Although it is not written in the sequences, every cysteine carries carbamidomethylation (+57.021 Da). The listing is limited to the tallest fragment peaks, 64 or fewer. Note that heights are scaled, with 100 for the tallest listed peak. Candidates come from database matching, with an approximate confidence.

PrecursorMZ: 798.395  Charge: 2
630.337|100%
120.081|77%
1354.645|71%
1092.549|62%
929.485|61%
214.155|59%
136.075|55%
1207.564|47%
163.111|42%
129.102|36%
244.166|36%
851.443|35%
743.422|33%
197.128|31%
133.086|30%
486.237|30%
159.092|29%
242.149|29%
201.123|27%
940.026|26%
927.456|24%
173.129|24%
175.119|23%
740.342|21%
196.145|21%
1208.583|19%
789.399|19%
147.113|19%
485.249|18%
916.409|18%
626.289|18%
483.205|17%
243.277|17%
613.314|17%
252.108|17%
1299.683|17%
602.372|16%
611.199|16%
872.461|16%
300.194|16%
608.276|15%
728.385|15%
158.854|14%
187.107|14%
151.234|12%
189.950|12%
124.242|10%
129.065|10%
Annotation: y1 +R (175.119), y5 (630.337), y6 +I (743.422), y7 +E (872.461), y8 +G (929.485), y9 +Y (1092.549), y10 +D (1207.564), y11 +F (1354.645), b2 +QI (242.149), y5-NH3 (613.314), b4-H2O (486.237), a2 (214.155), p-H2O 2+ (789.399), imm F (120.081), imm Y (136.075)
Peptide candidates:
- QIFDYGEIPNFPR	high, 99%
Mods: none
Elemental formula: C75H106N18O21
Monoisotopic mass: 1594.7780 Da
Matched intensity: 50%
Bond coverage: 8 of 12
Organism: Homo sapiens
Precursor neutral mass: 1594.775 Da
Termini: one end was not made by the enzyme
Order taken from the database: Q1-I2, P9-P12

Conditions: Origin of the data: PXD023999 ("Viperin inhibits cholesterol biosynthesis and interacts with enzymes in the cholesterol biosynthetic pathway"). Sample: Homo sapiens. Recorded for this sample: strain: HEK293T; material: cells; genotype: 3x-FLAG-viperin overexpression; treatment: anti-FLAG pull-down; extract: anti-FLAG immunoprecipitation. Protein digestion was performed with trypsin. The instrument in this experiment was Orbitrap Fusion; ions were fragmented by HCD.